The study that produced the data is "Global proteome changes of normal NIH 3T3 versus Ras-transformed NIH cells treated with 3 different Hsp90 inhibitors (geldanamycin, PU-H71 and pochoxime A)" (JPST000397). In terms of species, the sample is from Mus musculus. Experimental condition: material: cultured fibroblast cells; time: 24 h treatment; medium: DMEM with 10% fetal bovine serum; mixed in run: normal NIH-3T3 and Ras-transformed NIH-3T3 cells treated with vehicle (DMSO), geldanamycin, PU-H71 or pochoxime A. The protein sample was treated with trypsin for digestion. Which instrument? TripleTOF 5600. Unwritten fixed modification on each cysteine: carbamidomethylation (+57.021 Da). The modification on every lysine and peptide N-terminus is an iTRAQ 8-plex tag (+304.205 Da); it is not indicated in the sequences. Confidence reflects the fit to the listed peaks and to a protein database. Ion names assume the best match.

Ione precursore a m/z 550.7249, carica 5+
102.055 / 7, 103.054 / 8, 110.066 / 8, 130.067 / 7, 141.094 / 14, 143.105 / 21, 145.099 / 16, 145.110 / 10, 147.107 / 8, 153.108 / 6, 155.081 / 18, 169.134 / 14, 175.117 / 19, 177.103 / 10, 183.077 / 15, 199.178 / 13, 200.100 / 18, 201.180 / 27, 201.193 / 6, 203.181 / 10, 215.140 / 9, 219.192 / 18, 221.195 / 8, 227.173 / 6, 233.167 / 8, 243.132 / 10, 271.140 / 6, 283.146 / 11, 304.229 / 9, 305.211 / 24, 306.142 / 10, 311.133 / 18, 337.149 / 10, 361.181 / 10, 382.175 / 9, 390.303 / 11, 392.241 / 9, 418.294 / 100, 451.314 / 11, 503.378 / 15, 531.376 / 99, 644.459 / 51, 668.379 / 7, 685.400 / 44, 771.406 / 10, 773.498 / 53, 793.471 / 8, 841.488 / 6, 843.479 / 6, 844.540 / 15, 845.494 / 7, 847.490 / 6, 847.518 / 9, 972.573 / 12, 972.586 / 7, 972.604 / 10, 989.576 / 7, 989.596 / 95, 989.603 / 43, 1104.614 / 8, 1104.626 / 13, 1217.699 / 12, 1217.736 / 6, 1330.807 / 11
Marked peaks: 102.055 (imm(E)), 175.117 (y1), 199.178 (int(LL-28)), 200.100 (int(AQ)), 227.173 (int(LL)), 243.132 (int(LE)), 271.140 (int(AQA)), 305.211 (intact tag), 306.142 (int(TGF)), 361.181 (y3), 390.303 (a1), 418.294 (b1), 503.378 (a2), 531.376 (b2), 644.459 (b3), 773.498 (b4), 793.471 (y4), 844.540 (b5), 972.573 (y6-17), 972.604 (b6), 989.603 (y6), 1104.626 (y7), 1217.699 (y8), 1330.807 (y9)
Proposed sequence: LLLEAQAATGFLLDPVKGER (confidence 0.99)
Modifications: only the fixed ones | Error: -4.3 ppm | Share of listed intensity explained: 52% | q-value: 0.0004 | Source protein: Plectin (Plec, Q9QXS1) | Residues: 3866-3885 | Neutral mass: 2748.588 Da | Residues the ladder does not order: A7-F11, P15-V16, G18-E19